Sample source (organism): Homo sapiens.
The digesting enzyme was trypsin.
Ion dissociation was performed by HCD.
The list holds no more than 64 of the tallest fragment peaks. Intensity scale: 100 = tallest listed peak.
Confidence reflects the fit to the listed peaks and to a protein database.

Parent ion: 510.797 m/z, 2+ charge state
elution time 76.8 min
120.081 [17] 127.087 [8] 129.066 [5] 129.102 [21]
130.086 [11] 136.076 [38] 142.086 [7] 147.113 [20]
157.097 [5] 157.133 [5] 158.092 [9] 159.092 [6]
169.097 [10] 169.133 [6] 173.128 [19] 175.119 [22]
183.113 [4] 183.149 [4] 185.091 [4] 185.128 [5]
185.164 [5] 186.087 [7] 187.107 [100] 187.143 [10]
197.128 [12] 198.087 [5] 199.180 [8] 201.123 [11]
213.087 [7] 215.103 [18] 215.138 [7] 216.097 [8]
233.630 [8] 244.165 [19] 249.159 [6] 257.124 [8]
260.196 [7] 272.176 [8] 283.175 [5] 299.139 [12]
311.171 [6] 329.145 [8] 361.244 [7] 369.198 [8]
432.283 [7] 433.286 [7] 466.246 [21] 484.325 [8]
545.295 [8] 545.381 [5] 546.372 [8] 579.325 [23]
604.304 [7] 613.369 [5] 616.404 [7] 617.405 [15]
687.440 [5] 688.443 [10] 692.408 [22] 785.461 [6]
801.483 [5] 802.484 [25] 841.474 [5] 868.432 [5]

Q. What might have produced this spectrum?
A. {"GASLLLYQR": "99%"}

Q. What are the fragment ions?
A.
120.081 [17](none) 127.087 [8](none) 129.066 [5](b2+) 129.102 [21](none)
130.086 [11](none) 136.076 [38](immonium Y) 142.086 [7](none) 147.113 [20](none)
157.097 [5](none) 157.133 [5](none) 158.092 [9](y1-NH3+) 159.092 [6](none)
169.097 [10](none) 169.133 [6](none) 173.128 [19](none) 175.119 [22](y1+)
183.113 [4](none) 183.149 [4](none) 185.091 [4](none) 185.128 [5](none)
185.164 [5](none) 186.087 [7](none) 187.107 [100](none) 187.143 [10](none)
197.128 [12](none) 198.087 [5](b3-H2O+) 199.180 [8](none) 201.123 [11](none)
213.087 [7](none) 215.103 [18](none) 215.138 [7](none) 216.097 [8](b3+)
233.630 [8](none) 244.165 [19](none) 249.159 [6](none) 257.124 [8](none)
260.196 [7](none) 272.176 [8](none) 283.175 [5](none) 299.139 [12](none)
311.171 [6](b4-H2O+) 329.145 [8](none) 361.244 [7](none) 369.198 [8](none)
432.283 [7](none) 433.286 [7](none) 466.246 [21](none) 484.325 [8](none)
545.295 [8](none) 545.381 [5](none) 546.372 [8](none) 579.325 [23](y4+)
604.304 [7](none) 613.369 [5](none) 616.404 [7](none) 617.405 [15](none)
687.440 [5](none) 688.443 [10](none) 692.408 [22](y5+) 785.461 [6](none)
801.483 [5](none) 802.484 [25](none) 841.474 [5](none) 868.432 [5](none)

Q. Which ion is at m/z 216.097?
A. m/z 216.097 is identified as b3+, representing the first 3 residues (GAS), charge 1+.

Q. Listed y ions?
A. y1, y4 and y5.

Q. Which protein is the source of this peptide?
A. SLIT-ROBO Rho GTPase-activating protein 2 (SRGAP2, O75044), residues 752 to 760.